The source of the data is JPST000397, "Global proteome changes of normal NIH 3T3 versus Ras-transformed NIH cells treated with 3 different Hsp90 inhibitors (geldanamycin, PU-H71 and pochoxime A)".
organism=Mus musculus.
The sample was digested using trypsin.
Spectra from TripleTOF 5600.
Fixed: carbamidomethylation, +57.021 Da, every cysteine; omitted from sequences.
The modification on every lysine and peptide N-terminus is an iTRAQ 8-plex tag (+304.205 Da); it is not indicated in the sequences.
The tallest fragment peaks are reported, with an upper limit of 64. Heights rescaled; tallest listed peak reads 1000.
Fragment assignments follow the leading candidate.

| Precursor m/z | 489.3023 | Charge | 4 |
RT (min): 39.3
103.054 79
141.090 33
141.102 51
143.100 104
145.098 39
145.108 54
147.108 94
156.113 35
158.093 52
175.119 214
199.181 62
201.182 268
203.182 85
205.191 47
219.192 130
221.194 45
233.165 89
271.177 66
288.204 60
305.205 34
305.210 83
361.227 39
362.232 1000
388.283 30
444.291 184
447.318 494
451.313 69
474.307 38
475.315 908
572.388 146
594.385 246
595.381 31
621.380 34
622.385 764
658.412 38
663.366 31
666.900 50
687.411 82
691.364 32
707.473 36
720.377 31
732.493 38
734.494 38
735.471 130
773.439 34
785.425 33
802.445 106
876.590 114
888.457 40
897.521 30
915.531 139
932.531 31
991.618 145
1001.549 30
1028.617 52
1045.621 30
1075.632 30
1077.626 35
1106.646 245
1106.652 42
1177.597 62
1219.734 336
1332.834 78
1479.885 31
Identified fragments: y1-NH3 158.093, y1 175.119, y2-NH3 271.177, y2 288.204, whole tag 305.210, b1 362.232, y4 444.291, a2 447.318, b2 475.315, a3 594.385, b3 622.385, y9²⁺ 666.900, a4 707.473, internal DDKG 720.377, b4 735.471, y5 876.590, y6 991.618, y7 1106.646, y8 1219.734, y9 1332.834, y10 1479.885
Leading candidate: GLFIIDDKGVLR
Chance of being right: 0.99
Lower-ranked matches: -
Elemental formula: C76[13C]14H152N22[15N]2O23
Mass error: -3.7 ppm
Explained intensity: 67%
Backbone bonds with an ion: 10 of 11
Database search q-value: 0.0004
Protein match: Peroxiredoxin-4 (Prdx4, O08807)
Protein positions: 204-215
Protein's organism: Mus musculus
Observed mass: 1953.180 Da
Stretches of unproven order: G9-V10